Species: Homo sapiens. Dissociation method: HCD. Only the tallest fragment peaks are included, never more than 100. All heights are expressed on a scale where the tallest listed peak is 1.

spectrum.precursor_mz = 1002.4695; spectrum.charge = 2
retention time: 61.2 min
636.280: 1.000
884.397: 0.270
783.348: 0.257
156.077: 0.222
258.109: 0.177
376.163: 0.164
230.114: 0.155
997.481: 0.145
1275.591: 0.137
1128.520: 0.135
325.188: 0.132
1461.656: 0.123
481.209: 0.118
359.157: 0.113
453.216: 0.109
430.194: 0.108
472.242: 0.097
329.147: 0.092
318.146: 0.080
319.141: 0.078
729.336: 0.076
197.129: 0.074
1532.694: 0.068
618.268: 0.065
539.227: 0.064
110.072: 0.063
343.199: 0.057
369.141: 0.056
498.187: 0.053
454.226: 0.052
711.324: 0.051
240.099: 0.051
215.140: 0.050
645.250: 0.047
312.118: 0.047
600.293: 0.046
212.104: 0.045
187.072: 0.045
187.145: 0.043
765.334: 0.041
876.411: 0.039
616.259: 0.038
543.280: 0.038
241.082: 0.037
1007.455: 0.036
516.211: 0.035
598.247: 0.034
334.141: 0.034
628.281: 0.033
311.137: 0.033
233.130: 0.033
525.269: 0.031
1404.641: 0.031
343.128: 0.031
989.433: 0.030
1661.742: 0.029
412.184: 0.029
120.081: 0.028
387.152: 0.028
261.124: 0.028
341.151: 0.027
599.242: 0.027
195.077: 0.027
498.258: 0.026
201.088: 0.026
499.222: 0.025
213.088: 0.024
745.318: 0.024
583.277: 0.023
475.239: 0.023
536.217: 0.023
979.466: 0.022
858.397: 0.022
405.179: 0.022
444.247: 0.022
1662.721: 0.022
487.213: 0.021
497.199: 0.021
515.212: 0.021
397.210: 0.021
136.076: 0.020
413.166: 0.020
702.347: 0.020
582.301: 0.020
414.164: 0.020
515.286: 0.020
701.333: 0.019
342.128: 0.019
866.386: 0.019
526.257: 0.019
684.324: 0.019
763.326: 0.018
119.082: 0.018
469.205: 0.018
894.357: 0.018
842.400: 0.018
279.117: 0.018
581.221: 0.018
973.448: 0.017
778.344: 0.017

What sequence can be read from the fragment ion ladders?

Precursor m/z 1002.4695 at 2+ works out to 2002.924 Da neutral mass.

y ladder, starting at 19.018 for water plus a proton, read from the C-terminus:
y1 156.077: +137.059 = H
y2 319.141: +163.064 = Y
y3 376.163: +57.022 = G
y4 539.227: +163.064 = Y
y5 636.280: +97.053 = P
y6 783.348: +147.068 = F
y7 884.397: +101.049 = T
y8 997.481: +113.084 = L/I
y9 1128.520: +131.039 = M
y10 1275.591: +147.071 = F
y11 1404.641: +129.050 = E
y12 1461.656: +57.015 = G
y13 1532.694: +71.038 = A
y14 1661.742: +129.048 = E
MH+ minus the last y ion: 342.19 = a gap that fits R + W (order open)

b series, read from the N-terminus, beginning at a proton (1.007):
b2 215.140: +214.133 = a gap that fits L/I + T (order open)
b3 343.199: +128.059 = Q
b4 472.242: +129.043 = E
b5 543.280: +71.038 = A
b? 876.411: +333.131 = a gap that fits F + W, or M(+15.99) + W (order open)
b? 1007.455: +131.044 = M

What the steps support is (214.133 Da)QEAGEFMLTFPYGYH; they leave the rest open. Mass does not tell L from I, so L stands for either.

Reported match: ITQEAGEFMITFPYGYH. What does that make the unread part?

The gap of 214.133 is IT, calculated 214.132.
The peptide's calculated mass is 2002.913 Da.

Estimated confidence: 99%
Peak annotations:
m/z 156.077: y1
m/z 319.141: y2
m/z 376.163: y3
m/z 539.227: y4
m/z 636.280: y5
m/z 783.348: y6
m/z 884.397: y7
m/z 997.481: y8
m/z 1128.520: y9
m/z 1275.591: y10
m/z 1404.641: y11
m/z 1461.656: y12
m/z 1532.694: y13
m/z 1661.742: y14
m/z 215.140: b2
m/z 343.199: b3
m/z 472.242: b4
m/z 543.280: b5
m/z 876.411: b8
m/z 1007.455: b9
m/z 866.386: y7-H2O
m/z 979.466: y8-H2O
m/z 197.129: b2-H2O
m/z 325.188: b3-H2O
m/z 525.269: b5-H2O
m/z 526.257: b5-NH3
m/z 583.277: b6-NH3
m/z 858.397: b8-H2O
m/z 187.145: a2
m/z 444.247: a4
m/z 515.286: a5
m/z 187.072: GE internal
m/z 201.088: EA internal
m/z 212.104: TQ-H2O internal
m/z 230.114: TQ internal
m/z 233.130: PY-CO internal
m/z 240.099: QE-H2O internal
m/z 258.109: QE internal
m/z 261.124: PY internal
m/z 279.117: FM internal
m/z 311.137: QEA-H2O internal
m/z 318.146: PYG internal
m/z 329.147: QEA internal
m/z 334.141: GEF internal
m/z 359.157: TQE internal
m/z 387.152: EAGE internal
m/z 405.179: AGEF internal
m/z 430.194: TQEA internal
m/z 481.209: PYGY internal
m/z 110.072: immonium H
m/z 120.081: immonium F
m/z 136.076: immonium Y